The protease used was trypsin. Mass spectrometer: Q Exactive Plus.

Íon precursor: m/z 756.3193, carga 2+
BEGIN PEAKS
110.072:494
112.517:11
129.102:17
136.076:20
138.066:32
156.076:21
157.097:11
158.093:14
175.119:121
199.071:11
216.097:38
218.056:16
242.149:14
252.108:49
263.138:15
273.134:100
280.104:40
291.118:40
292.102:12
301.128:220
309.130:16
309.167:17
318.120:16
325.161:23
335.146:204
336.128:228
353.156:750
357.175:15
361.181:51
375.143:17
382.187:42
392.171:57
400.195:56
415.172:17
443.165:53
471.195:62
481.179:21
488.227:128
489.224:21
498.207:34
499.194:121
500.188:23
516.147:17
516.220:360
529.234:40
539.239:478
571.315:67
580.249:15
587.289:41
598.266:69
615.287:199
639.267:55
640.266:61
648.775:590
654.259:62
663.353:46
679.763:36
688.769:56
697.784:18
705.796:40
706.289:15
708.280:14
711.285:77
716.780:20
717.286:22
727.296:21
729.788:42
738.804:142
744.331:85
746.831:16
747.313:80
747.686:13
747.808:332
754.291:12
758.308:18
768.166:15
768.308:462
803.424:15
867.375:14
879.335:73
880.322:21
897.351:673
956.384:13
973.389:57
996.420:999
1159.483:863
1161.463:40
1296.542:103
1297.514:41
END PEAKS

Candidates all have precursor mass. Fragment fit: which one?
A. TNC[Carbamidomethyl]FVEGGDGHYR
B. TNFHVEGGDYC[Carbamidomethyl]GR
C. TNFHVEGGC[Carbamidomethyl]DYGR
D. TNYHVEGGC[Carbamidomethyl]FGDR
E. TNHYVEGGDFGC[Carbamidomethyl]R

The answer is E. Matched fragment ions of the b and y series: 5 for A, 7 for B, 6 for C, 13 for D and 18 for E.

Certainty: 0.99
Ions assigned: imm. H 110.072, imm. Y 136.076, y1-17 158.093, y1 175.119, b2-17 199.071, b2 216.097, int NH 252.108, int YV 263.138, int HY-28 273.134, int HY 301.128, y2-17 318.120, a3 325.161, y2 335.146, b3-17 336.128, b3 353.156, y3-17 375.143, y3 392.171, int HYV 400.195, int NHY 415.172, a4 488.227, b4-18 498.207, b4-17 499.194, b4 516.220, y4 539.239, y10^2 580.249, b5-17 598.266, b5 615.287, y11-17^2 640.266, y11^2 648.775, y12^2 705.796, y6 711.285, b6 744.331, precursor-18^2 747.313, precursor-17^2 747.808, y7 768.308, y8-18 879.335, y8-17 880.322, y8 897.351, y9 996.420, y10 1159.483, y11 1296.542